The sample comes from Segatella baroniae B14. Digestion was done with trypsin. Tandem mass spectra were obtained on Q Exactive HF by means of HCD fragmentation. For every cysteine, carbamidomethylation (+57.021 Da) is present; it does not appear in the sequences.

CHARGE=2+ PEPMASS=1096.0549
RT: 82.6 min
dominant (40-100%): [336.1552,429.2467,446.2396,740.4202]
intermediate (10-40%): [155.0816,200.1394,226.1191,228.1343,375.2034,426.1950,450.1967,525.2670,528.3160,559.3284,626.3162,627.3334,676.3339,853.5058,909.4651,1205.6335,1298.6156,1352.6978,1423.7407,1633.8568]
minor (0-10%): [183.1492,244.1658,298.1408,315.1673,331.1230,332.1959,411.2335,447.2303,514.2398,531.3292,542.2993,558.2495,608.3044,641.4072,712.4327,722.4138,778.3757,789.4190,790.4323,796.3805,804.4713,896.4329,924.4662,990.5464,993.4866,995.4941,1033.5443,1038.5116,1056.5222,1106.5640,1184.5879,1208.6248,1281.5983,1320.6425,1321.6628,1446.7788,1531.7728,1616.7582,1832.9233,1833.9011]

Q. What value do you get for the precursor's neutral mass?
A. The neutral mass is 2190.095 Da, from (m/z − 1.00728) × 2.

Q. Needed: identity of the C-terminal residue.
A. It is lysine (K).

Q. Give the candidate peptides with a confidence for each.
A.
1. NLSDQPIAGSAFWYLVPQGK | high, 90%

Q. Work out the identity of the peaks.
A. a2 at 200.1394, b2 at 228.1343, b3-NH3 at 298.1408, b3 at 315.1673, SDQ internal at 331.1230, y3 at 332.1959, y4-H2O at 411.2335, y4 at 429.2467, y5 at 528.3160, b5 at 558.2495, y6 at 641.4072, y7 at 804.4713, b9 at 896.4329, y8 at 990.5464, y10 at 1208.6248, y12 at 1352.6978, y13 at 1423.7407, y15 at 1633.8568

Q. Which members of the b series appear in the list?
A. b2, b3, b5 and b9.